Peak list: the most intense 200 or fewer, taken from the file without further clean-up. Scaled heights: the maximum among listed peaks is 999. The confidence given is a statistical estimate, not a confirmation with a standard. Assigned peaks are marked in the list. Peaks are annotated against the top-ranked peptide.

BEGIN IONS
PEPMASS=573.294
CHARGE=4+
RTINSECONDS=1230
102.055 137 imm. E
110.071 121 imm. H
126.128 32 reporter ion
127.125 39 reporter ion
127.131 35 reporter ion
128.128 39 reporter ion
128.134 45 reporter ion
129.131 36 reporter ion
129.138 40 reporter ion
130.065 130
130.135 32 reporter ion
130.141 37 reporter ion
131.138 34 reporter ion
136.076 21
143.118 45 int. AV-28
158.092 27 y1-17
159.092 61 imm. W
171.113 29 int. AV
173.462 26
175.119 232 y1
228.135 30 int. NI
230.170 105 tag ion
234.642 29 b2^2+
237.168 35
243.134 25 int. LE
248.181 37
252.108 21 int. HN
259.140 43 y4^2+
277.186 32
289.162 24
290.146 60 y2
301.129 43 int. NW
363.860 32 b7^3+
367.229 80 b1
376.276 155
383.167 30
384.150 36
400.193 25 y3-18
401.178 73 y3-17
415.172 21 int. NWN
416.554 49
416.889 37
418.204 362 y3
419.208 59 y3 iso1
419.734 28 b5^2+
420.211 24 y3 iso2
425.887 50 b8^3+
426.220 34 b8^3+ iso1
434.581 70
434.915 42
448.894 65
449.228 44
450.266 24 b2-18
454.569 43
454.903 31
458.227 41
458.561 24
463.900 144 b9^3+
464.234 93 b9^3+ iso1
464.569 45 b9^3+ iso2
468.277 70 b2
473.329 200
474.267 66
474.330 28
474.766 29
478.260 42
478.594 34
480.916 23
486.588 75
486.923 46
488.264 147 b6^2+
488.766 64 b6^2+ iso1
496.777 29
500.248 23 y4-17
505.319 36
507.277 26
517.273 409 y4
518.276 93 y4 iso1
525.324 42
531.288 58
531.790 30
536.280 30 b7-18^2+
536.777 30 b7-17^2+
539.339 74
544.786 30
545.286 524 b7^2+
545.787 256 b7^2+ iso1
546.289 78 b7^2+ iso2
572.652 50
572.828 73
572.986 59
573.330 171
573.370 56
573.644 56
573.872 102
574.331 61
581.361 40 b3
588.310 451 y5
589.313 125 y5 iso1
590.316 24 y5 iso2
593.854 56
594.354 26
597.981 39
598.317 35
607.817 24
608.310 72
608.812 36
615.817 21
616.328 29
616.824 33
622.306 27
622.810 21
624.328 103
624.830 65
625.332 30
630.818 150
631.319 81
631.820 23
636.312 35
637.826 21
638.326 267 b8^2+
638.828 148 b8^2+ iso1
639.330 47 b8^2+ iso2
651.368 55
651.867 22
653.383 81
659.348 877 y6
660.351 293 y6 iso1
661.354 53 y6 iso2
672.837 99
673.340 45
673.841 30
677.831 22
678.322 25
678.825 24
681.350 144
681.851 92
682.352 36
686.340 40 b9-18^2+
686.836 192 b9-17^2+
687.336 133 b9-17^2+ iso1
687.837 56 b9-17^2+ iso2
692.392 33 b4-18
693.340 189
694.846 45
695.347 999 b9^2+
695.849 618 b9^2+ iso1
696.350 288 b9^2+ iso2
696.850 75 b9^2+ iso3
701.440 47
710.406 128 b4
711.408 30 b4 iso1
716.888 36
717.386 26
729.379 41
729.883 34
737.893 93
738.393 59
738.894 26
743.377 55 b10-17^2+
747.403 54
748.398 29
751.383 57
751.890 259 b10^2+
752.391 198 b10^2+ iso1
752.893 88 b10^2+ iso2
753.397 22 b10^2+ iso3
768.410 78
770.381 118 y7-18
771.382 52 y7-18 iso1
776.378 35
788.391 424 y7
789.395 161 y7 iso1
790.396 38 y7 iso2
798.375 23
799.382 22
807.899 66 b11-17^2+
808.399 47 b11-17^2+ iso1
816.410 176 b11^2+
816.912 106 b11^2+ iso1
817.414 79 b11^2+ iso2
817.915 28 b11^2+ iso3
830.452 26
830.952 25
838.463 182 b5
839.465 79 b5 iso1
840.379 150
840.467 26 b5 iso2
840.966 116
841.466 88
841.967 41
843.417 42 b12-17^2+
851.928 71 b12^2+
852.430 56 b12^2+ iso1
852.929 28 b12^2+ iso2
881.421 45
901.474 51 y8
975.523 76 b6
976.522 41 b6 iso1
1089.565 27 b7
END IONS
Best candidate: [+229.1629]-HTLEQHNWNIEAAVQDR
Match probability: 99%
Matched intensity: 68% | Backbone bonds with an ion: 16 of 16 | Protein's organism: Homo sapiens | Precursor neutral mass: 2289.147 Da | Order taken from the database: none

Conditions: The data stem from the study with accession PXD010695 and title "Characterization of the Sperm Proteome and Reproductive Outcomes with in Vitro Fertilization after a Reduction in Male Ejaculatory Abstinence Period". Sample origin: Homo sapiens. Sample details: material: sperm from semen; clinical group: normal. Proteolysis was carried out with trypsin. These are HCD spectra acquired on Orbitrap Fusion.